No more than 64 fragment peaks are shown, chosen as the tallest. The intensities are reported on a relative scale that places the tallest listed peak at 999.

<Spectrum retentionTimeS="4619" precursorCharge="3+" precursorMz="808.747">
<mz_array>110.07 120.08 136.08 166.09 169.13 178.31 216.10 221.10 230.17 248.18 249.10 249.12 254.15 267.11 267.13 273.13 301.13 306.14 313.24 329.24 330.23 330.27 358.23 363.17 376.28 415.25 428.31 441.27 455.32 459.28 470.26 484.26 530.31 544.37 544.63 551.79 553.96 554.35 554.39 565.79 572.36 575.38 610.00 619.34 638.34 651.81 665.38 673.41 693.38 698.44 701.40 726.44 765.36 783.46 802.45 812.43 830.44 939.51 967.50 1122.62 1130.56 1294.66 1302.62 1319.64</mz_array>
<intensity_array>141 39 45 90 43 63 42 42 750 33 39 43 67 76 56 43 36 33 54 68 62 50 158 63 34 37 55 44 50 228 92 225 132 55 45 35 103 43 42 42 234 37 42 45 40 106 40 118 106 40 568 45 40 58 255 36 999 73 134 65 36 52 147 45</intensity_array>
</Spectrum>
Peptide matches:
1. [TMT6plex]-QTLEEHYGDK[TMT6plex]PVGMGGTF, secure, 99%
Modifications: a TMT 6/10/11-plex tag on the N-terminus and a TMT 6/10/11-plex tag on K10; Calculated monoisotopic mass: 2423.2197 Da; Explained intensity: 83%; Cleavages seen: 11 of 17; Precursor neutral mass: 2423.219 Da; Specificity: one end was not made by the enzyme; Residues whose order the peaks leave open: G8-D9, P11-G16
Explained peaks: 110.07: Imm-H; 120.08: Imm-F; 136.08: Imm-Y; 166.09: y1; 216.10: int GGT; 230.17: whole tag; 249.10: int EH-H2O; 249.12: y2-H2O; 254.15: int PVG; 267.11: int EH; 267.13: y2; 273.13: int HY-CO; 301.13: int HY; 306.14: y3-H2O; 330.23: a1; 358.23: b1; 363.17: y4-H2O; 441.27: b2-H2O; 455.32: int K[TMT6plex]P; 459.28: b2; 484.26: b6^2; 530.31: int GDK[TMT6plex]; 544.37: a3; 554.35: b3-H2O; 554.39: int K[TMT6plex]PV; 565.79: b7^2; 572.36: b3; 651.81: b9^2; 673.41: a4; 693.38: int YGDK[TMT6plex]; 701.40: b4; 765.36: y8; 802.45: a5; 812.43: b5-H2O; 830.44: b5; 939.51: a6; 967.50: b6; 1122.62: y9; 1130.56: b7; 1294.66: y11; 1302.62: b9

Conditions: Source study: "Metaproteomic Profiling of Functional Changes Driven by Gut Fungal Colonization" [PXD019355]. Material from Mus musculus was analysed. Gnotobiotic mice were colonized with a bacterial consortium, a fungal consortium, both, or kept germ-free to study how gut fungi change the host proteome. Jejunal tissue was analysed with TMT 6-plex labelling, with several samples mixed in each run. Conditions of this sample: material: jejunal tissue. The peptides result from digestion with trypsin. For these measurements the instrument was Orbitrap Fusion Lumos and fragmentation was done by HCD.